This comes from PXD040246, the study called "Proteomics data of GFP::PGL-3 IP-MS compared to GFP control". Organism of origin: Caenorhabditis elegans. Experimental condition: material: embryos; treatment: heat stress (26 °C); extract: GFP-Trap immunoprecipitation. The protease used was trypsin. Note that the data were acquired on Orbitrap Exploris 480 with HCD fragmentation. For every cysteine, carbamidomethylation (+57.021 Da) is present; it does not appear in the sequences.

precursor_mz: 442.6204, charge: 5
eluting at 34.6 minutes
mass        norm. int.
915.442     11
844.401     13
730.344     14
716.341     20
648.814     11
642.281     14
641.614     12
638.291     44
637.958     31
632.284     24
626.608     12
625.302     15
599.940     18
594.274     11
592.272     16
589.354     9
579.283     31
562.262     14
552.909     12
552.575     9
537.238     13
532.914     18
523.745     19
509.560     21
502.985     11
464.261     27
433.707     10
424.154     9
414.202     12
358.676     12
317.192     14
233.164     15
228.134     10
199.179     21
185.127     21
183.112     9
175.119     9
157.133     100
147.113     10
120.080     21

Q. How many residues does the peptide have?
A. It contains 19 residues.

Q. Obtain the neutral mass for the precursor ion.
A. 2208.066 Da, calculated as (m/z − 1.00728) × 5.

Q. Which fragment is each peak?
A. y1 = 175.119; y3 = 317.192; y4 = 464.261; y5 = 579.283; y6 = 716.341; y6^2 = 358.676; y7 = 844.401; y8 = 915.442; y9^2 = 523.745; y10^2 = 592.272; y11^2 = 648.814; y12^2 = 730.344; y13^3 = 532.914; y15^3 = 599.940; y16^3 = 637.958; b2 = 185.127; y5-NH3 = 562.262; a2 = 157.133; internal LN = 228.134; immonium F = 120.080; y16^3 iso1 = 638.291

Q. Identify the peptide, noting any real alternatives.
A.
  ALLNNSHYLHMAQHDFAAR: 99%